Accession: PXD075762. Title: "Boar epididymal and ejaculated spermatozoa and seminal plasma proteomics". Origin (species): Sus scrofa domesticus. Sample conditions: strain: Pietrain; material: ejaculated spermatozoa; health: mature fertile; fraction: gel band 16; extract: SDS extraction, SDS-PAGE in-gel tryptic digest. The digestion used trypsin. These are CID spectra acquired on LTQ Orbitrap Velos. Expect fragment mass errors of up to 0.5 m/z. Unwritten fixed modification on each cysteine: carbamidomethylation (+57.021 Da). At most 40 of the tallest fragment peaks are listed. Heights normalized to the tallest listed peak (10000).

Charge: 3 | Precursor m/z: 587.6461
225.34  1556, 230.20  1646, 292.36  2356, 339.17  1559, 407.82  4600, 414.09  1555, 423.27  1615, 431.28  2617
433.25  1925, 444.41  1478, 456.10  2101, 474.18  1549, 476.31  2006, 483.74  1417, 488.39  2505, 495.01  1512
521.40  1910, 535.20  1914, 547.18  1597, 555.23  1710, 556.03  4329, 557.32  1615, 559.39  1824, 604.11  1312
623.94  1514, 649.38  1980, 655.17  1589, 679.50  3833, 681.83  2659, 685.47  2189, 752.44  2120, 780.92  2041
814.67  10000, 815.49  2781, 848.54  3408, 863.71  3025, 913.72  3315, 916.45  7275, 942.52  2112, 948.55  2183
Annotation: {"814.67": "y7", "407.82": "y7^2", "913.72": "y8", "752.44": "y14^2", "685.47": "b7", "848.54": "b8", "230.20": "a2", "444.41": "a4", "815.49": "y7 13C"}
First choice: EQTLAAAYVPVM[+15.9949]LNPK
Assignment confidence: 90%
Modifications: oxidation on M12
Cleavages seen: 4 of 15
Precursor neutral mass: 1759.916 Da